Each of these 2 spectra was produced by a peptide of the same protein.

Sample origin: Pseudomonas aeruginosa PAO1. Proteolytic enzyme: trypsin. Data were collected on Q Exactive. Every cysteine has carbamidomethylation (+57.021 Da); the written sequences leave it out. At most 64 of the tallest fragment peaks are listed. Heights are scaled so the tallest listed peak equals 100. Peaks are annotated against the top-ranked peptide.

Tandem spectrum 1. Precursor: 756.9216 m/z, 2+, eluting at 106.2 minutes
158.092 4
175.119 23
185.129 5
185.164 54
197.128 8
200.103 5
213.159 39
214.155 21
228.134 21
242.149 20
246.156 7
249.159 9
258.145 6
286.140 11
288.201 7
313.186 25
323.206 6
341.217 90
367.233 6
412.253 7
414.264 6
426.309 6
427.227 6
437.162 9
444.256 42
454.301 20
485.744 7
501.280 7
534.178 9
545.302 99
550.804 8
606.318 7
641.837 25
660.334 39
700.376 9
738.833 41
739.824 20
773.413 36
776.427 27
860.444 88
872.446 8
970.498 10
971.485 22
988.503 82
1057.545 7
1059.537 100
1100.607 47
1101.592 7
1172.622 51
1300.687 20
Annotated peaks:
158.092 → y1-NH3
175.119 → y1
185.129 → internal-LA
185.164 → a2
200.103 → internal-AQ
213.159 → b2
214.155 → internal-QL-CO
228.134 → internal-VQ
242.149 → internal-QL
246.156 → y2
313.186 → internal-QLA
323.206 → b3-H2O
341.217 → b3
412.253 → internal-VQLA
426.309 → a4
427.227 → y4-NH3
444.256 → y4
454.301 → b4
545.302 → y5
641.837 → y12-H2O^2
660.334 → y6
700.376 → y13^2
773.413 → y7
860.444 → y8
970.498 → y9-H2O
971.485 → y9-NH3
988.503 → y9
1059.537 → y10
1172.622 → y11
1300.687 → y12
Candidate sequences:
* LVQLAQSLDTPTAR	confident

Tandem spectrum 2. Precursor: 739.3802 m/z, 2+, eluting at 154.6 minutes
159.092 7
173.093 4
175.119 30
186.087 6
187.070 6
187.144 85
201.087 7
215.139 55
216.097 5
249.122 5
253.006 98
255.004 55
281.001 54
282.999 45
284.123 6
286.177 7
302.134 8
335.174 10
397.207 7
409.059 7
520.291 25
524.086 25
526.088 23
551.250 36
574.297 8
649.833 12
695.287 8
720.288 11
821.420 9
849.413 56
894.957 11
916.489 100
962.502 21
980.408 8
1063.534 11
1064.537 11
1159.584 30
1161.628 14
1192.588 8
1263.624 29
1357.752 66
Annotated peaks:
187.144 → a2
215.139 → b2
284.123 → internal-AET-H2O
286.177 → b3
302.134 → internal-AET
335.174 → y3
397.207 → b4-H2O
551.250 → y5
849.413 → y8
962.502 → y9
1063.534 → y10
1064.537 → y10 M+1
1192.588 → y11
1263.624 → y12
Candidate sequences:
* TLAETLGQISEGMK	confident

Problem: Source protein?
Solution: Secretin XcpQ (xcpQ, P35818).

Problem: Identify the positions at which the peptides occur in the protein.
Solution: LVQLAQSLDTPTAR (264-277), TLAETLGQISEGMK (293-306).

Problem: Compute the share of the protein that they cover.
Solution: 28 of 658 residues; coverage 4%.